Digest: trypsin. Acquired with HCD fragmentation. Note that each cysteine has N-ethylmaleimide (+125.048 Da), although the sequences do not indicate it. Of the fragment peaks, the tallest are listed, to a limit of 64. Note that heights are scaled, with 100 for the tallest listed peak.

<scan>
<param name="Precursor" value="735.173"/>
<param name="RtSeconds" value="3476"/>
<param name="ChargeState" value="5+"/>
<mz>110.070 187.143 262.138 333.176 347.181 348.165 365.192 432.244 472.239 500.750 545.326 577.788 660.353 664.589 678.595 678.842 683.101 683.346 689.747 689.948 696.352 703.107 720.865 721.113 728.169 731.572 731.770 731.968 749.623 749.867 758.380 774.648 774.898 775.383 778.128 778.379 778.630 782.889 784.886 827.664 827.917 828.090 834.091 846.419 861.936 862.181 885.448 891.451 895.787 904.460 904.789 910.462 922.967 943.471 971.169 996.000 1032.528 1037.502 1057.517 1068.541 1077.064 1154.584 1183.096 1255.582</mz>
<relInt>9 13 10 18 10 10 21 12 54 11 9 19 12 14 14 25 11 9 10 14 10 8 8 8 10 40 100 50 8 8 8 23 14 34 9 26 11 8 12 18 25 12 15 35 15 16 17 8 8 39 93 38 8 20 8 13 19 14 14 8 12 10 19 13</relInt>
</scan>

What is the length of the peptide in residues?
34 residues long.

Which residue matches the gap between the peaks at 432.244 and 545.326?
A difference of 113.082 is observed; it matches leucine or isoleucine (L/I), residue mass 113.084.

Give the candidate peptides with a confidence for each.
QVHPDPSLLTRPEDIEHNRPVSPGGPADDLVADK - high, 99%

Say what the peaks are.
immonium H (110.070) | y2 (262.138) | y3 (333.176) | b3-H2O (347.181) | b3-NH3 (348.165) | b3 (365.192) | y4 (432.244) | y9^2+ (472.239) | y10^2+ (500.750) | y5 (545.326) | y12^2+ (577.788) | y6 (660.353) | y32^5+ (689.747) | y32^5+ M+1 (689.948) | y20^3+ (696.352) | prec-H2O^5+ (731.572) | prec-NH3^5+ (731.770) | prec-NH3^5+ M+1 (731.968) | y7 (775.383) | b14-NH3^2+ (784.886) | y8 (846.419) | b24^3+ (891.451) | y25^3+ (895.787) | b25^3+ (910.462) | y18^2+ (922.967) | y9 (943.471) | y27^3+ (971.169) | y29^3+ (1032.528) | y11 (1057.517)